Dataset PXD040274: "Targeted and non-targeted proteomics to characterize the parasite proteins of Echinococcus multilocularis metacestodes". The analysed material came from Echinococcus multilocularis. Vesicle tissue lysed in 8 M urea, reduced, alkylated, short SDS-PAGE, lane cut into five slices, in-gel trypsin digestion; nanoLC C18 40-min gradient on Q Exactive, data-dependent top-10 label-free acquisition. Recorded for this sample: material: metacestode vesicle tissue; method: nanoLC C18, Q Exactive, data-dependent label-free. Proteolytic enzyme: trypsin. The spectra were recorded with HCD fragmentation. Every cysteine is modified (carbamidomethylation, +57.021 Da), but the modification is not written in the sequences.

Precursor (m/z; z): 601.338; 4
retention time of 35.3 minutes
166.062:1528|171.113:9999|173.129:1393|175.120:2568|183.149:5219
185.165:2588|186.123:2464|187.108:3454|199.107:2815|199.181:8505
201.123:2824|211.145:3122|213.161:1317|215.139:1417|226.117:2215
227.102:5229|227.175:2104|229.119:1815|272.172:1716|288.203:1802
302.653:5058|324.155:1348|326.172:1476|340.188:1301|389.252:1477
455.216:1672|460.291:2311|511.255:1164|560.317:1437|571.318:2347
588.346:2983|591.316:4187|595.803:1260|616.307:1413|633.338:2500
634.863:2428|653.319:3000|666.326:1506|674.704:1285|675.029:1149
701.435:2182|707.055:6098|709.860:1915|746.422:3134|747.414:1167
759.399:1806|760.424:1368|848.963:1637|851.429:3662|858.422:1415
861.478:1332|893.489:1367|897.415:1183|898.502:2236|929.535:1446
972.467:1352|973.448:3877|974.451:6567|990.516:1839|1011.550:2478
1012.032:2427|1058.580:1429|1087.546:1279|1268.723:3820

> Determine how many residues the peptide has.
Residue count: 23.

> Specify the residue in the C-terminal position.
That is lysine (K).

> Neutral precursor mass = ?
Mass (neutral) 2401.323 Da, computed as (m/z − 1.00728) × 4.

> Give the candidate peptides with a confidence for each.
AVLPPEVGGEGKPLEDLIQANKK (firm, 99%)

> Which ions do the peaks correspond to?
ion	m/z
y3	389.252
y4	460.291
y5	588.346
y6	701.435
y7^3	272.172
y8	929.535
y9	1058.580
y11	1268.723
y11^2	634.863
y16^2	848.963
y17^2	898.502
y19^2	1011.550
y19^3	674.704
y20^3	707.055
b2	171.113
y5-17	571.318
PPE internal	324.155
PEV internal	326.172
PLE internal	340.188
PLED internal	455.216
Probably mixed in: AYRELLFTTDPEFAK, charge 3, m/z 600.98; its peaks: y5 591.316, b5 633.338, b6 746.422, b7 893.489